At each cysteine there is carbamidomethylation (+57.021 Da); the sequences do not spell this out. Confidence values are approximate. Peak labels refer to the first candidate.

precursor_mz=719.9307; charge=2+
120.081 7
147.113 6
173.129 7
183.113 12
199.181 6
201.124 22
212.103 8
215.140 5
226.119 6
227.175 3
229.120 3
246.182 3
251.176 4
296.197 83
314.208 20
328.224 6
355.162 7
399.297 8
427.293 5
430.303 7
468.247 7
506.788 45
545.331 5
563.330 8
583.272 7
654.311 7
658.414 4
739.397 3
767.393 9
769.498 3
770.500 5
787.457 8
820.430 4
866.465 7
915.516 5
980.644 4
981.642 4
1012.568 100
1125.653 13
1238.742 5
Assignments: y1 +K (147.11); y2 +V (246.18); y4 +AL (430.30); y5 +D (545.33); y6 +I (658.41); y7 +E (787.46); y8 +Q (915.52); y9 +P (1012.57); y9^2 (506.79); y10 +L (1125.65); y10^2 (563.33); y11 +I (1238.74); b2 +VT (201.12); b3 +I (314.21); b4 +L (427.29); b2-18 (183.11); b3-18 (296.20); a2 (173.13); a4 (399.30); int(IL-28) (199.18); int(TI) (215.14); int(PQ) (226.12); int(IL) (227.18); int(ID) (229.12); int(TIL) (328.22); int(PQE) (355.16); int(LPQE) (468.25); int(PQEID) (583.27); int(PQEIDA) (654.31)
Top candidate: VTILPQEIDALVK
P(correct): 0.99
Mods: none | Formula: C66H115N15O20 | Theoretical neutral mass: 1437.8443 Da | Explained intensity: 88% | Bond coverage: 10 of 12 | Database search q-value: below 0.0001 | Source protein: Chaperone SurA (surA, Q7N8V5) | Position in protein: 150-162 | Organism: Photorhabdus laumondii | Order taken from the database: V1-T2, A10-L11

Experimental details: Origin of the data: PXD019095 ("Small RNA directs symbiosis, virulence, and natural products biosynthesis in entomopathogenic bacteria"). organism=Photorhabdus laumondii. The proteins were cleaved with trypsin. Instrument | Q Exactive.